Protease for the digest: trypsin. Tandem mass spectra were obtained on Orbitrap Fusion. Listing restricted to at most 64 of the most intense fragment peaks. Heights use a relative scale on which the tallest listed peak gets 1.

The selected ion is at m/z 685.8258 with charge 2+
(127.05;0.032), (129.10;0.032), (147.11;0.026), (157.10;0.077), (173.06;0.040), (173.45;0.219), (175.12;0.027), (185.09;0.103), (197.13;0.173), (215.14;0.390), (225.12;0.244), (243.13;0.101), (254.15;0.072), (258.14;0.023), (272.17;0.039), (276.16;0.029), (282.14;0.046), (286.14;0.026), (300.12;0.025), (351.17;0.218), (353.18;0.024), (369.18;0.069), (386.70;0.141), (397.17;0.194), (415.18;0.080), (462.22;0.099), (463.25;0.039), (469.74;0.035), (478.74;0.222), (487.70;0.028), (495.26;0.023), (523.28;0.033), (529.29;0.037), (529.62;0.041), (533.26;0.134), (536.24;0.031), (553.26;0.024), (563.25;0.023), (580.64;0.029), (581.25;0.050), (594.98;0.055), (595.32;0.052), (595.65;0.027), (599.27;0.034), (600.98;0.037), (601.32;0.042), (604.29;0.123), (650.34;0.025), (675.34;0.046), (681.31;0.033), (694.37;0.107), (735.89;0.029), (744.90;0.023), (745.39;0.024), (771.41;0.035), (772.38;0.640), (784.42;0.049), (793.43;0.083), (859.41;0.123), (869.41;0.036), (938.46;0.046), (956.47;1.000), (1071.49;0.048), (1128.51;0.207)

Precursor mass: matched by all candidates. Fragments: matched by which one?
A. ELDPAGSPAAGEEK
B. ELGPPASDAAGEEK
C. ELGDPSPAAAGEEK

C fits best. Matching b and y ions: 7 for A, 9 for B and 16 for C.

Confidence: very strong, 99%
Fragment ions:
129.10,y1-H2O
147.11,y1
157.10,int. PS-CO
173.06,int. GD
185.09,int. PS
215.14,a2
225.12,b2-H2O
243.13,b2
258.14,y2-H2O
276.16,y2
282.14,b3-H2O
286.14,int. LGD
300.12,int. DPS
353.18,int. PSPA
386.70,y8^2+
397.17,b4-H2O
415.18,b4
462.22,y4
469.74,y10-H2O^2+
478.74,y10^2+
495.26,int. PSPAAA
533.26,y5
581.25,b6-H2O
599.27,b6
604.29,y6
675.34,y7
772.38,y8
859.41,y9
938.46,y10-H2O
956.47,y10
1071.49,y11
1128.51,y12